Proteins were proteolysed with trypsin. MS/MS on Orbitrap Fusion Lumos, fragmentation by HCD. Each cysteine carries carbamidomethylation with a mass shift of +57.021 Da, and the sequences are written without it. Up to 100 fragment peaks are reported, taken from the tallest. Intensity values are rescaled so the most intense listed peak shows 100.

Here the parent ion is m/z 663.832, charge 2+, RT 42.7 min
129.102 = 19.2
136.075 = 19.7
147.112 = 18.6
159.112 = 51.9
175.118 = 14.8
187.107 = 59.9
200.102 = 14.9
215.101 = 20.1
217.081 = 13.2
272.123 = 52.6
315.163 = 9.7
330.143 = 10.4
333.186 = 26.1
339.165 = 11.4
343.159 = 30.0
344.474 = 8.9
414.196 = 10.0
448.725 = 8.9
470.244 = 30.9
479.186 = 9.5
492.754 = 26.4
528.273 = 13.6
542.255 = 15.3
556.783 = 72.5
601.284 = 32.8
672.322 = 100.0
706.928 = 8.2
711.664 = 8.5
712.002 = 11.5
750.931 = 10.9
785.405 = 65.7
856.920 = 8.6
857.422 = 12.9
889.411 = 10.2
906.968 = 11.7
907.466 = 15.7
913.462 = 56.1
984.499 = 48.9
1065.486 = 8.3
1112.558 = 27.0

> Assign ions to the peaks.
672.322: y6, 556.783: y11(2+), 785.405: y7, 187.107: a2, 913.462: y8, 272.123: b3, 984.499: y9, 601.284: y5, 470.244: y4, 343.159: b4, 1112.558: y11, 492.754: y9(2+), 333.186: y3, 215.101: b2, 542.255: b6, 200.102: AQ internal, 175.118: y1, 528.273: y10(2+), 857.422: b9, 414.196: b5, 315.163: a4, 448.725: y8-NH3(2+)

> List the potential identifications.
  DVGAAQLAMHSAR, probability 99%